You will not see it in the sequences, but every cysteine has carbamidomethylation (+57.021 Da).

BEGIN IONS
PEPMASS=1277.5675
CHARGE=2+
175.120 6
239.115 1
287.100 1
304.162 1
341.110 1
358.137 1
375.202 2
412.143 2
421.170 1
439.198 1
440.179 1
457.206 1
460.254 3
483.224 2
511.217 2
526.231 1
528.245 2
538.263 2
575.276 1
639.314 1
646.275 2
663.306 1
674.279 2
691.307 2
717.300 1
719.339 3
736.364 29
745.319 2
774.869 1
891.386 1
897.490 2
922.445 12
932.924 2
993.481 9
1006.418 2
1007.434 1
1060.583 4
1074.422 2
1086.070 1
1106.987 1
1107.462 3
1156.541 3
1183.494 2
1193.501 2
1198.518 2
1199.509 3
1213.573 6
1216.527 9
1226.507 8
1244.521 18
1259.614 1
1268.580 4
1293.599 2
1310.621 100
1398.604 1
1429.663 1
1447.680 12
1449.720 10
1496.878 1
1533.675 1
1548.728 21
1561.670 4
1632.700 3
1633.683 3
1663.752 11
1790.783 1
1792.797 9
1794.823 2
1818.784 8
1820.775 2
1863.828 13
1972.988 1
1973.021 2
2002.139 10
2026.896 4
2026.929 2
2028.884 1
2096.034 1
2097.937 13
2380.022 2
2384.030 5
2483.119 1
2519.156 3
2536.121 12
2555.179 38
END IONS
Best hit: AVGNDAYAEDTHPGYAWPTYAER 99%
Molecular formula: C114H156N30O38
Monoisotopic mass: 2553.1197 Da
Precursor error: +0.3 ppm
Bonds covered: 21 of 22
Source protein: phospholipase C (plcN2, A0ABY3YY99)
Position in protein: 212-234
Species: Streptomyces rimosus
Precursor neutral mass: 2553.120 Da
Fragment annotation: {"y(1)": 175.120, "int TH": 239.115, "int GND": 287.100, "y(2)": 304.162, "int GNDA": 358.137, "y(3)": 375.202, "b(5)-H2O": 439.198, "b(5)-NH3": 440.179, "b(5)": 457.206, "b(6)-NH3": 511.217, "b(6)": 528.245, "y(4)": 538.263, "y(5)": 639.314, "b(7)-NH3": 674.279, "b(7)": 691.307, "y(6)-NH3": 719.339, "y(6)": 736.364, "b(8)-NH3": 745.319, "y(13)(2+)": 774.869, "b(9)": 891.386, "y(7)": 922.445, "y(8)": 993.481, "b(10)": 1006.418, "y(19)(2+)": 1106.987, "b(11)": 1107.462, "y(9)": 1156.541, "y(10)": 1213.573, "a(12)": 1216.527, "b(12)-H2O": 1226.507, "b(12)": 1244.521, "y(11)-NH3": 1293.599, "y(11)": 1310.621, "b(14)": 1398.604, "y(12)-H2O": 1429.663, "y(12)": 1447.680, "a(15)": 1533.675, "y(13)": 1548.728, "b(15)": 1561.670, "b(16)": 1632.700, "y(14)": 1663.752, "a(17)": 1790.783, "y(15)": 1792.797, "b(17)": 1818.784, "y(16)": 1863.828, "y(17)": 2026.896, "y(18)": 2097.937, "b(22)": 2380.022, "y(21)": 2384.030, "y(22)": 2483.119}

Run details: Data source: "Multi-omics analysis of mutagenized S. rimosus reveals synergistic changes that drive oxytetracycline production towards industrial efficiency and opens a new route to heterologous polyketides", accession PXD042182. Biological source: Streptomyces rimosus subsp. rimosus. Experimental condition: material: cells. Protein digestion was performed with trypsin. The experiment used Q Exactive HF as its mass spectrometer. Charge deconvolution was applied to those fragments whose charge was readable.